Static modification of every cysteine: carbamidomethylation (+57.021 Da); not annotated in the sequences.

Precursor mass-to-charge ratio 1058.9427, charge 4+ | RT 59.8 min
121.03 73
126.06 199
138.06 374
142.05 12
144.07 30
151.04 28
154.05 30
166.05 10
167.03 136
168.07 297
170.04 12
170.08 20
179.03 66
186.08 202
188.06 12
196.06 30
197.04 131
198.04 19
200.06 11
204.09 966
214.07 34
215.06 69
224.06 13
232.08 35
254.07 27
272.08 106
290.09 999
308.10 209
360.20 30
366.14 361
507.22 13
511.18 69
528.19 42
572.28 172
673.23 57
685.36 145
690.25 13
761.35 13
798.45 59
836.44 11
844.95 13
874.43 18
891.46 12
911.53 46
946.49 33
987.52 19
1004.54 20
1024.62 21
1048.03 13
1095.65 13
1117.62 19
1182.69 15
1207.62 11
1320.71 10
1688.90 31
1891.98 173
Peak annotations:
| m/z | ion |
|---|---|
| 360.20 | y3 +QGR |
| 572.28 | y5 +PD |
| 685.36 | y6 +L |
| 798.45 | y7 +I |
| 911.53 | y8 +L |
| 1024.62 | y9 +L |
| 1095.65 | y10 +A |
| 1182.69 | y11 +S |
| 507.22 | b5 |
| 891.46 | b9 |
| 1004.54 | b10 +I |
| 1117.62 | b11 +L |
| 761.35 | b8-17 |
| 874.43 | b9-17 |
| 987.52 | b10-17 |
| 138.06 | ox HexNAc fragment |
| 144.07 | ox HexNAc fragment |
| 168.07 | ox HexNAc-2H2O |
| 186.08 | ox HexNAc-H2O |
| 204.09 | ox HexNAc |
| 290.09 | ox NeuGc-H2O |
| 308.10 | ox NeuGc |
| 366.14 | ox HexHexNAc |
| 528.19 | ox Hex2HexNAc |
| 844.95 | Y0^2 |
| 946.49 | Y1^2 |
| 1048.03 | Y2^2 |
| 1688.90 | Y0 |
| 1891.98 | Y1 |
Shortlist:
  YTGN(HexNAc4Hex5NeuGc3)ASALLILPDQGR (fairly high)
Mods: an N-glycan of composition HexNAc4Hex5NeuGc3 on N4
Theoretical neutral mass: 4231.7419 Da
Precursor error: -0.1 ppm
Matched intensity: 78%
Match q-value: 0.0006
Protein match: Serine protease inhibitor A3K (Serpina3k, P07759)
Location: 267-282
Observed mass: 4231.742 Da

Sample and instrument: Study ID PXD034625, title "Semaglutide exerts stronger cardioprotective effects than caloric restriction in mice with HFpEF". Species sampled: Mus musculus. Digestion protease: trypsin. Fragmentation mode: HCD.